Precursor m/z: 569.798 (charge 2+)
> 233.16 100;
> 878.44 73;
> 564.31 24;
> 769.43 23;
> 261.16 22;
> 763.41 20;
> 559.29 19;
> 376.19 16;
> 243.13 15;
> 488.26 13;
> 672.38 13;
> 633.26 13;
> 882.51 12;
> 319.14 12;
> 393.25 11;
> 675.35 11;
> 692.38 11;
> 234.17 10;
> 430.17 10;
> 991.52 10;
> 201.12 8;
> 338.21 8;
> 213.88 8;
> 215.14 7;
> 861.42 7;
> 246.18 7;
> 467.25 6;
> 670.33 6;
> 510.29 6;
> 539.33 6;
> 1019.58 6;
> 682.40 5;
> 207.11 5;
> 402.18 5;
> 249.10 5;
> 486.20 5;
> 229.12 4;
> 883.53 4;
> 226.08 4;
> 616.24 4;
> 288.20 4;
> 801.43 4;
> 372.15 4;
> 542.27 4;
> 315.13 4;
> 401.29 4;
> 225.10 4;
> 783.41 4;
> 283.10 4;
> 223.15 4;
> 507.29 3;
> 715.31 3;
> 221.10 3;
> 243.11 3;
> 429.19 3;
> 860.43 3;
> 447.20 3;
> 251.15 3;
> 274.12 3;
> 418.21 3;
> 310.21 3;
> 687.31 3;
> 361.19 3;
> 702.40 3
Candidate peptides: {"FLDAQGNFVK": 0.99}
Modified residues: none
Monoisotopic mass: 1137.5819 Da
Specificity: one end was not made by the enzyme
Peak annotations: y2 (246.18) | y3 (393.25) | y4 (507.29) | y5 (564.31) | y6 (692.38) | y7 (763.41) | y8 (878.44) | y9 (991.52) | b2 (261.16) | b3 (376.19) | y6-NH3 (675.35) | y8-H2O (860.43) | y8-NH3 (861.42) | int. DAQ (315.13) | int. GNF (319.14) | int. NFV (361.19) | int. DAQG (372.15) | int. GNFV (418.21) | int. QGNF (447.20)

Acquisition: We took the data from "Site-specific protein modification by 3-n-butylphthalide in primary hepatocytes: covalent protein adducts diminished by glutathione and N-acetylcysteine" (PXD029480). Species: Rattus norvegicus. Digestion: trypsin. What were the spectra measured on? Q Exactive HF-X.